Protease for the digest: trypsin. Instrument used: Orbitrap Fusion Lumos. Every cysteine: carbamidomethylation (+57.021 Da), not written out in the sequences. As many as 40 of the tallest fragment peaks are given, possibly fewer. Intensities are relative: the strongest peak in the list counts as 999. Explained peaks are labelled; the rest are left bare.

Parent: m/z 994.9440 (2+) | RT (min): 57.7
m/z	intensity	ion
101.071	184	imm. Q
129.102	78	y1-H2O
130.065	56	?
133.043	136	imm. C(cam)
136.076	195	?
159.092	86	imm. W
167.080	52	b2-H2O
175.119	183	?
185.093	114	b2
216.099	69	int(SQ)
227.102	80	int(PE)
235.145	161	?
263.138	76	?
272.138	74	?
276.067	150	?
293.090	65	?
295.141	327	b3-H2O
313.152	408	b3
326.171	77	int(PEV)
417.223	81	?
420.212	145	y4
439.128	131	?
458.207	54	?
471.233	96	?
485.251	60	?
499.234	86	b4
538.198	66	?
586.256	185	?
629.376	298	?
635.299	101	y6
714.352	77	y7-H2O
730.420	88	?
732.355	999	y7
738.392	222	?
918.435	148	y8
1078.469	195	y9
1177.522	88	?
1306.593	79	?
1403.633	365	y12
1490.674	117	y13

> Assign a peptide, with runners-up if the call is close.
PSQWSPEVCWPSQTGDK, probability 99%

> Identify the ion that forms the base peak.
Assignment for m/z 732.355: y7, i.e. the last 7 residues (PSQTGDK), charge 1+.

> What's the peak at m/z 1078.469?
m/z 1078.469 corresponds to y9, i.e. the last 9 residues (CWPSQTGDK), charge 1+.

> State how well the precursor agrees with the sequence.
0.0 ppm, based on a calculated m/z of 994.9440.

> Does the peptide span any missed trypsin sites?
Zero missed sites.